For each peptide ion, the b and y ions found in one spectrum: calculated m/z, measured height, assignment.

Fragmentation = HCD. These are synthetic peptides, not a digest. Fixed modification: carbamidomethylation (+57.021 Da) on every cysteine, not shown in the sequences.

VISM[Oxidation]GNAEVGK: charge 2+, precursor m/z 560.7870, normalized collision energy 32
147.113=4.0 [y1] | 204.134=21.2 [y2]
213.160=34.6 [b2] | 300.192=5.4 [b3]
303.203=15.2 [y3] | 411.195=7.6 [y8++]
432.245=8.3 [y4] | 447.227=0.7 [b4]
454.711=22.9 [y9++] | 503.282=7.5 [y5]
511.253=6.4 [y10++] | 617.325=4.6 [y6]
674.347=48.6 [y7] | 689.329=0.6 [b7]
818.371=1.8 [b8] | 821.382=11.7 [y8]
908.414=100.0 [y9] | 1021.498=5.4 [y10]

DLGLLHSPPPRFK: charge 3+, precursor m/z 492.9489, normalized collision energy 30
147.113=1.5 [y1] | 229.118=20.2 [b2]
286.140=10.1 [b3] | 294.181=1.2 [y2]
322.698=2.3 [y5++] | 368.703=0.3 [b7++]
371.224=7.8 [y6++] | 399.224=1.5 [b4]
414.740=2.4 [y7++] | 450.282=0.8 [y3]
465.756=0.7 [b9++] | 483.269=21.7 [y8++]
539.811=9.3 [y9++] | 547.335=9.7 [y4]
596.353=5.8 [y10++] | 624.864=100.0 [y11++]
644.388=13.5 [y5] | 649.367=0.5 [b6]
681.406=2.0 [y12++] | 736.399=1.9 [b7]
741.441=60.6 [y6] | 828.473=32.9 [y7]
965.532=4.4 [y8] | 1078.616=0.3 [y9]

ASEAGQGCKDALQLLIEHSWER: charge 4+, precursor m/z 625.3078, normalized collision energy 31
159.076=55.2 [b2] | 175.119=16.4 [y1]
288.119=23.9 [b3] | 304.162=4.6 [y2]
357.670=20.0 [y5++] | 359.156=8.4 [b4]
416.178=1.4 [b5] | 422.191=11.3 [y6++]
475.261=1.9 [y11+++] | 478.733=24.3 [y7++]
490.241=10.5 [y3] | 502.709=3.3 [b10++]
535.275=23.1 [y8++] | 537.283=1.5 [y13+++]
538.227=3.1 [b11++] | 544.236=1.3 [b6]
577.273=28.9 [y4] | 579.981=2.6 [y14+++]
591.817=31.2 [y9++] | 633.324=4.2 [y15+++]
652.332=23.5 [y16+++] | 655.846=17.2 [y10++]
658.799=2.3 [b13++] | 695.018=5.8 [y17+++]
712.388=9.8 [y11++] | 714.025=69.3 [y18+++]
715.341=22.3 [b14++] | 732.357=12.6 [b20+++]
737.704=100.0 [y19+++] | 747.907=6.4 [y12++]
775.371=27.2 [b21+++] | 780.718=68.0 [y20+++]
805.420=11.6 [y13++] | 809.729=43.8 [y21+++]
843.374=48.8 [y6] | 869.468=6.7 [y14++]
949.483=4.0 [y15++] | 956.458=46.9 [y7]
977.994=9.7 [y16++] | 1004.410=2.9 [b10]
1069.542=23.0 [y8] | 1070.534=17.2 [y18++]
1075.447=2.9 [b11] | 1182.627=11.0 [y9]
1310.685=2.2 [y10]

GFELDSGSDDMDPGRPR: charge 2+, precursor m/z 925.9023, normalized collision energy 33
175.119=2.9 [y1] | 205.097=10.2 [b2]
272.172=7.1 [y2] | 334.140=10.8 [b3]
472.224=2.8 [y8++] | 582.347=100.0 [y5]
645.281=19.9 [y12++] | 697.374=1.6 [y6]
759.336=5.5 [y14++] | 828.414=3.0 [y7]
943.441=2.5 [y8] | 1269.458=7.7 [b12]

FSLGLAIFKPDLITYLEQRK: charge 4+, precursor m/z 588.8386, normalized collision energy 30
147.113=2.4 [y1] | 235.108=31.7 [b2]
303.214=1.2 [y2] | 337.203=2.9 [y5++]
348.192=1.3 [b3] | 405.213=1.6 [b4]
418.735=5.4 [y6++] | 431.272=4.7 [y3]
459.258=1.6 [y11+++] | 469.259=11.5 [y7++]
501.956=1.3 [y12+++] | 518.297=2.2 [b5]
525.801=2.6 [y8++] | 550.979=2.6 [y13+++]
560.315=11.1 [y4] | 582.343=2.4 [y9++]
588.673=9.5 [y14+++] | 589.334=100.0 [b6]
595.334=1.1 [b11++] | 612.352=17.3 [y15+++]
650.047=12.6 [y16+++] | 669.054=55.3 [y17+++]
673.399=10.7 [y5] | 688.383=23.8 [y11++]
702.419=1.6 [b7] | 706.749=92.5 [y18+++]
735.760=60.0 [y19+++] | 736.081=72.7 [b19+++]
752.430=11.6 [y12++] | 825.964=22.6 [y13++]
836.462=8.5 [y6] | 882.506=14.7 [y14++]
918.025=15.6 [y15++] | 937.510=11.6 [y7]
1003.078=7.8 [y17++] | 1050.594=1.8 [y8]
1375.758=2.8 [y11]

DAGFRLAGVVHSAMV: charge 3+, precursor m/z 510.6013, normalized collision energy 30
118.086=72.4 [y1] | 187.071=54.9 [b2]
249.127=20.7 [y2] | 562.304=35.5 [b11++]
605.820=52.2 [b12++] | 641.339=75.2 [b13++]
643.856=26.4 [y12++] | 672.366=100.0 [y13++]
706.859=26.6 [b14++]

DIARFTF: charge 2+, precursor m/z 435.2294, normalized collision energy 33
166.086=36.7 [y1] | 228.632=0.8 [b4++]
229.118=13.4 [b2] | 267.134=7.5 [y2]
300.155=0.8 [b3] | 302.166=0.1 [b5++]
321.174=0.9 [y5++] | 352.690=0.2 [b6++]
377.716=0.6 [y6++] | 414.202=1.5 [y3]
456.257=8.5 [b4] | 570.303=7.6 [y4]
603.325=3.8 [b5] | 641.341=100.0 [y5]
704.373=5.0 [b6] | 754.425=0.7 [y6]

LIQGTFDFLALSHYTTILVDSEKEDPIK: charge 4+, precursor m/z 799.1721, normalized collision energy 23
147.113=5.4 [y1] | 227.175=80.9 [b2]
355.234=38.8 [b3] | 357.250=27.3 [y3]
412.255=4.5 [b4] | 472.277=1.7 [y4]
473.248=3.0 [y8++] | 513.303=2.1 [b5]
629.995=1.1 [y16+++] | 659.005=2.0 [y17+++]
696.700=4.2 [y18+++] | 720.379=6.9 [y19+++]
722.385=2.0 [b13++] | 758.074=2.5 [y20+++]
775.398=3.2 [b7] | 794.427=5.1 [y14++]
807.097=7.8 [y21+++] | 845.439=10.3 [y22+++]
875.959=2.3 [y15++] | 894.462=17.0 [y23+++]
922.467=3.0 [b8] | 928.144=11.7 [y24+++]
944.489=4.4 [y16++] | 945.489=3.8 [y8]
946.480=2.3 [b25+++] | 947.152=86.5 [y25+++]
978.831=4.8 [b26+++] | 988.005=4.9 [y17++]
989.838=100.0 [y26+++] | 1027.532=4.1 [y27+++]
1044.547=4.9 [y18++] | 1060.516=2.9 [y9]
1080.065=3.4 [y19++]

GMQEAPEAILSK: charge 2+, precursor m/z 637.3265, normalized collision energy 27
147.113=3.1 [y1] | 189.069=13.1 [b2]
234.145=9.5 [y2] | 317.128=16.5 [b3]
347.229=14.9 [y3] | 379.226=19.6 [y7++]
414.745=3.5 [y8++] | 446.170=10.5 [b4]
460.313=5.4 [y4] | 517.208=11.5 [b5]
531.350=7.1 [y5] | 543.295=12.3 [y10++]
608.816=3.1 [y11++] | 660.393=1.7 [y6]
757.445=100.0 [y7] | 814.340=0.9 [b8]
828.483=43.8 [y8] | 927.424=2.7 [b9]
957.525=41.9 [y9] | 1040.508=1.3 [b10]
1085.584=10.5 [y10]

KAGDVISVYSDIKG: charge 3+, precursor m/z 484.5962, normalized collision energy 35
159.113=33.8 [y3++] | 200.139=2.2 [b2]
204.134=55.1 [y2] | 257.161=3.7 [b3]
260.142=0.5 [y5++] | 292.674=1.3 [b6++]
317.218=36.9 [y3] | 336.190=6.0 [b7++]
341.674=8.8 [y6++] | 372.188=21.1 [b4]
432.245=12.8 [y4] | 467.256=1.7 [b9++]
471.256=100.0 [b5] | 519.277=44.5 [y5]
584.340=25.9 [b6] | 671.372=26.5 [b7]
682.341=55.3 [y6] | 770.441=14.2 [b8]
781.409=8.6 [y7] | 868.441=17.8 [y8]
1135.563=0.8 [b11]